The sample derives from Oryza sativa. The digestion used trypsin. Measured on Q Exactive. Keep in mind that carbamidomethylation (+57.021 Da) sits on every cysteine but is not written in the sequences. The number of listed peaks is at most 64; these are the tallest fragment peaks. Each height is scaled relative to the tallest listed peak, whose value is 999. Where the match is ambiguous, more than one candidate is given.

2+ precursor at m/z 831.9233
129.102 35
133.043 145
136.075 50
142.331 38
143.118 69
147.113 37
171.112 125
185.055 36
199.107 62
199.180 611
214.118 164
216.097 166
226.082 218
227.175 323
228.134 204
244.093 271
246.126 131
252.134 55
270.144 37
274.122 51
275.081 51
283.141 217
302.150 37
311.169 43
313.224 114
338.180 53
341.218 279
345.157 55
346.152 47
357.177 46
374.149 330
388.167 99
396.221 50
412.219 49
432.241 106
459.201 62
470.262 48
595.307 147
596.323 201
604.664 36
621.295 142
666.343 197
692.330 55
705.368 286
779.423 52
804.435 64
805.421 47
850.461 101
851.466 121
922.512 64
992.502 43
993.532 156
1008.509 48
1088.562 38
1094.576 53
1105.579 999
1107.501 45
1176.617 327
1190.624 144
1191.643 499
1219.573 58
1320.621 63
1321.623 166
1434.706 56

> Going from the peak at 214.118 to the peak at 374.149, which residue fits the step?
Spacing 160.031 -> cysteine (C) with carbamidomethylation, residue mass 160.031.

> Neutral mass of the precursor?
From (m/z − 1.00728) × 2 we get 1661.832 Da.

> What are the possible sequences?
VNCIAPGFVPTNFAR, probability 99%

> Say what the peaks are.
y6+: 705.37
y7+: 804.44
y10+: 1105.58
y11+: 1176.62
b2+: 214.12
b3+: 374.15
a3+: 346.15
int. PGF: 302.15
int. CIA: 345.16
int. NCI: 388.17
int. VPTN: 412.22
int. NCIA: 459.20
immonium C(cam): 133.04

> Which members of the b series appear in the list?
b2 and b3.

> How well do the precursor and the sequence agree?
Error in ppm: -1.7 (calculated m/z 831.9247).

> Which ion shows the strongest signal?
What appears at m/z 1105.579 is y10+, namely the last 10 residues (PGFVPTNFAR), charge 1+.